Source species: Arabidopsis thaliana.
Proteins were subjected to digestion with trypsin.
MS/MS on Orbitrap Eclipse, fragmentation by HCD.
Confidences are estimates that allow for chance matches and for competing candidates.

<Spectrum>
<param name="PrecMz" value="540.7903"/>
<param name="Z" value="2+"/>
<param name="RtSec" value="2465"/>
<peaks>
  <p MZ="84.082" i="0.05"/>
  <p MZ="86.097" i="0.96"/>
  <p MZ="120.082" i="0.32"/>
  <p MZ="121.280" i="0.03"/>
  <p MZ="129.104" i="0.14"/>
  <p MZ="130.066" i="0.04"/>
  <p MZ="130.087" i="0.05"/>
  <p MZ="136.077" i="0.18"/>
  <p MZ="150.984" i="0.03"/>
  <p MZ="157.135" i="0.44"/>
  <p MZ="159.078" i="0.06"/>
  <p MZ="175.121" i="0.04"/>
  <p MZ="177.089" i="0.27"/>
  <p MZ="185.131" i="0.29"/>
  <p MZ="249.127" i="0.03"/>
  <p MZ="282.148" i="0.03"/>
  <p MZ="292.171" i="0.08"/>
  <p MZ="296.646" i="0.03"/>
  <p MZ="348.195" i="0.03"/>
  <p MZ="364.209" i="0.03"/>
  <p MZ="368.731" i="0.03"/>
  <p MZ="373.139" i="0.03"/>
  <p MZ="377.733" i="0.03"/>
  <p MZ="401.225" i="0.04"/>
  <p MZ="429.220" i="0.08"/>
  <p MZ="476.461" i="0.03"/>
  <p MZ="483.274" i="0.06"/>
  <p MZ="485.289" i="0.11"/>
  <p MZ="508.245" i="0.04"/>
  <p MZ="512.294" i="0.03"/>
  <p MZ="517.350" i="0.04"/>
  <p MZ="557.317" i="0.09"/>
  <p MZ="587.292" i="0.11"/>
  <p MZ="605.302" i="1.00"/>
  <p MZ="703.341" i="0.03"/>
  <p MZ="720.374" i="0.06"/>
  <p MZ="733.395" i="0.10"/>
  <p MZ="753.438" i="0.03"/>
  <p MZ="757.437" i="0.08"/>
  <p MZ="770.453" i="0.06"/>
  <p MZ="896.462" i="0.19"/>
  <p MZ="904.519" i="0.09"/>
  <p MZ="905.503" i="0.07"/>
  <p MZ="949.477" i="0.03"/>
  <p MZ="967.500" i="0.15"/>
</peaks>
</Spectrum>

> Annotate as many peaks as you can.
84.082	imm(K-NH3)
86.097	imm(L/I)
120.082	imm(F)
136.077	imm(Y)
157.135	a2
159.078	y2-H2O
177.089	y2
185.131	b2
249.127	internal FT
282.148	internal PPS
292.171	internal YK
348.195	b3
429.220	internal PPSF
508.245	y5
587.292	y6-H2O
605.302	y6
733.395	y7
757.437	b7
896.462	y8
967.500	y9

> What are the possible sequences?
IAYKPPSFTG [firm]

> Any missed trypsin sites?
It has none.